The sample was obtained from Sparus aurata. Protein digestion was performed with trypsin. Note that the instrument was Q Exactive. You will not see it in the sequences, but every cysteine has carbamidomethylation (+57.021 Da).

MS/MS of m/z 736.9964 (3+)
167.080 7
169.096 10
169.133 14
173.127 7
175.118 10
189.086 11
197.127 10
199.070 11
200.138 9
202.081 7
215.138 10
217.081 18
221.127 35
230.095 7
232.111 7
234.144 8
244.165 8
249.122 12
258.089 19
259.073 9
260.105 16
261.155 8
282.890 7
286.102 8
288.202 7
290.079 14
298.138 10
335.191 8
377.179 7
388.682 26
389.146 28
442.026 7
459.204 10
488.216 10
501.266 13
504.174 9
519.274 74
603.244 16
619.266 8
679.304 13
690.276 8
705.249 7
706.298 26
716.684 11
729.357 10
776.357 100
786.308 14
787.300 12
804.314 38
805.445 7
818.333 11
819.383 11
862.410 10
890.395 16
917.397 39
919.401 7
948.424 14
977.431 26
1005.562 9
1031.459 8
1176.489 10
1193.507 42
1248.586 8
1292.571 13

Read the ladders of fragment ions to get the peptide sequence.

The precursor's neutral mass is 2207.967 Da, given m/z 736.9964 and charge 3+.

y series | from C-terminus | start H2O + H+ (19.018):
y2 234.144: +215.126 = a gap that could be K + S
y3 335.191: +101.047 = T
y5 519.274: +184.083 = a gap that could be P + S
y6 679.304: +160.030 = C(+57.02)
y7 776.357: +97.053 = P
y8 890.395: +114.038 = N
y9 977.431: +87.036 = S
y11 1193.507: +216.076 = a gap that could be D + T, or E + S
y12 1292.571: +99.064 = V
The whole peptide (MH+) lies 916.40 above the last y ion, matching an unassigned stretch

From a start of one proton (1.007), the b ions read from the N-terminal end:
b2 260.105: +259.098 = a gap that could be C(+57.02) + V, or M + Q
b3 389.146: +129.041 = E
b4 488.216: +99.070 = V
b5 603.244: +115.028 = D
b6 690.276: +87.032 = S
b7 804.314: +114.038 = N
b8 917.397: +113.083 = L/I

From these steps alone: [259.098]EVDSNLV[216.076]SNPC[184.083]T[215.126]. I and L are not distinguished.

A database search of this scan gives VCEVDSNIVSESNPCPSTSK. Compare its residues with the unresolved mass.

The gap of 259.098 is VC[Carbamidomethyl], calculated 259.099.
The gap of 216.076 is SE, calculated 216.075.
The gap of 184.083 is PS, calculated 184.085.
The gap of 215.126 is SK, calculated 215.127.
Peptide mass: 2207.967 Da (calculated).

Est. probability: 99%
Ion assignments: 234.144 is y2; 335.191 is y3; 519.274 is y5; 679.304 is y6; 776.357 is y7; 388.682 is y7(2+); 890.395 is y8; 977.431 is y9; 1193.507 is y11; 1292.571 is y12; 260.105 is b2; 389.146 is b3; 488.216 is b4; 603.244 is b5; 690.276 is b6; 804.314 is b7; 917.397 is b8; 501.266 is y5-H2O; 786.308 is b7-H2O; 232.111 is a2; 189.086 is internal-ST; 199.070 is internal-SE-H2O; 202.081 is internal-SN; 217.081 is internal-SE; 230.095 is internal-PC-CO; 258.089 is internal-PC; 290.079 is internal-CE; 504.174 is internal-CEVD